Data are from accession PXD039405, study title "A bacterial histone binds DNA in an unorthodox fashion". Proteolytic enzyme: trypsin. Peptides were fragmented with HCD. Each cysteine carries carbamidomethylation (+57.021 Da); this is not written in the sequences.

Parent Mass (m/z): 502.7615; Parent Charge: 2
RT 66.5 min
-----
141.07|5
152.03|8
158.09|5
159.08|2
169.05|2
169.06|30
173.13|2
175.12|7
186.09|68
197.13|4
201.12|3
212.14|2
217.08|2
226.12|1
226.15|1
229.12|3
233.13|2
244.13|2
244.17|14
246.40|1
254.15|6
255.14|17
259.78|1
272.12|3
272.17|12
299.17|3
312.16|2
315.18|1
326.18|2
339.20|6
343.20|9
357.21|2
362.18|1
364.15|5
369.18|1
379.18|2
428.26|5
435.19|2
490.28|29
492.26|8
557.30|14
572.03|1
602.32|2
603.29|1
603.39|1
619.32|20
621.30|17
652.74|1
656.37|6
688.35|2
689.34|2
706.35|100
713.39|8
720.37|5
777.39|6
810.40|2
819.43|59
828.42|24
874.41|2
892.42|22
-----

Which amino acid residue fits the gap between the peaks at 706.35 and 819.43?
The spacing of 113.08 matches leucine or isoleucine (L/I), whose residue mass is 113.08.

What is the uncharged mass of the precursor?
That works out to 1003.508 Da: (m/z − 1.00728) × 2.

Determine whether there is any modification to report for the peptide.
No modifications to list.

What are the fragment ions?
175.12: y1, 272.17: y2, 490.28: y4, 619.32: y5, 706.35: y6, 819.43: y7, 186.09: b2, 299.17: b3, 255.14: y2-NH3, 326.18: y3-NH3, 169.06: b2-NH3, 369.18: b4-NH3, 158.09: a2, 173.13: internal IS-CO, 201.12: internal IS, 217.08: internal SE, 364.15: internal SEF

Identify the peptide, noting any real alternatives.
GQISEFAPR
Reliability: 99%
Close rivals: none

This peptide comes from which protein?
Polyribonucleotide nucleotidyltransferase (pnp, Q6MMS2, Bdellovibrio bacteriovorus), residues 549 to 557.

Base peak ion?
m/z: 706.35 | Ion: y6 | Description: the last 6 residues (SEFAPR), charge 1+

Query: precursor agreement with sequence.
Taking 502.7616 as the calculated m/z, the error equals -0.2 ppm.